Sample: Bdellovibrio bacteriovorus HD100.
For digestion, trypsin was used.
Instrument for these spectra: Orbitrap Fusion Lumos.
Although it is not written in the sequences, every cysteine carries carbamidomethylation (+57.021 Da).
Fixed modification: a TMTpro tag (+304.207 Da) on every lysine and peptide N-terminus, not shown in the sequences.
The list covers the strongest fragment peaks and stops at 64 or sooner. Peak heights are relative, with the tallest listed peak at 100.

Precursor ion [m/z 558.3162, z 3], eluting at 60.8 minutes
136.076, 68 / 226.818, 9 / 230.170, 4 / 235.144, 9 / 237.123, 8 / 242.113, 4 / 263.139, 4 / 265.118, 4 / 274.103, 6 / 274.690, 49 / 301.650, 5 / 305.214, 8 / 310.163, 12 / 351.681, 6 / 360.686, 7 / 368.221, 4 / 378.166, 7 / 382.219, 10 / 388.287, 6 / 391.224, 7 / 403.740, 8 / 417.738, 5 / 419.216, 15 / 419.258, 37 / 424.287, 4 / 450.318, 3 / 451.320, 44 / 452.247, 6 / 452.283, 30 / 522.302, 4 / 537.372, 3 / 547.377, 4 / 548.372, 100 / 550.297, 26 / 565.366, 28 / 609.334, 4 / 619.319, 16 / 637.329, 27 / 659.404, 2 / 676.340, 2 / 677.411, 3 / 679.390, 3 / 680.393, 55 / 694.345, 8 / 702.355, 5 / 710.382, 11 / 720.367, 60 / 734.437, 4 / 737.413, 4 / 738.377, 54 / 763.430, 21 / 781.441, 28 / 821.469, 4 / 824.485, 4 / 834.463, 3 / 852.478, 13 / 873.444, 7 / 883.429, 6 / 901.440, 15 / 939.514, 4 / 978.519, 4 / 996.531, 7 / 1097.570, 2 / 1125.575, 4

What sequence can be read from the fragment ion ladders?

Precursor at m/z 558.3162 and 3+, hence neutral mass 1671.927 Da.

Take water plus a proton (19.018) as the start and read the y series from the C-terminus:
y1 451.320: +432.302 = K(+304.21)
y2 548.372: +97.052 = P
y3 677.411: +129.039 = E
y4 734.437: +57.026 = G
y5 821.469: +87.032 = S
Spacing between the final y ion and MH+: 851.47 = an unassigned stretch

b series, reading in from the N-terminus, initial value a proton (1.007):
b1 452.283: +451.276 = F with the terminal +304.21
b2 565.366: +113.083 = L/I
b3 680.393: +115.027 = D
b4 781.441: +101.048 = T
b5 852.478: +71.037 = A
b6 939.514: +87.036 = S
b7 996.531: +57.017 = G
b8 1125.575: +129.044 = E
Whole peptide (MH+, less water) minus the last b ion: 529.35 = possibly K(+304.21) + P

Peptide matched to the spectrum: FIDTASGEPK, computed mass 1671.933 Da. The mass differences alone cannot distinguish L from I.

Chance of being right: 0.99
Fragment assignments: int SGE at 274.103, y2^2 at 274.690, tag ion at 305.214, a1 at 424.287, y1 at 451.320, b1 at 452.283, a2 at 537.372, y2 at 548.372, b2 at 565.366, y3-H2O at 659.404, y3 at 677.411, b3 at 680.393, y4 at 734.437, b4-H2O at 763.430, b4 at 781.441, y5 at 821.469, a5 at 824.485, b5-H2O at 834.463, b5 at 852.478, b6 at 939.514, b7-H2O at 978.519, b7 at 996.531, b8 at 1125.575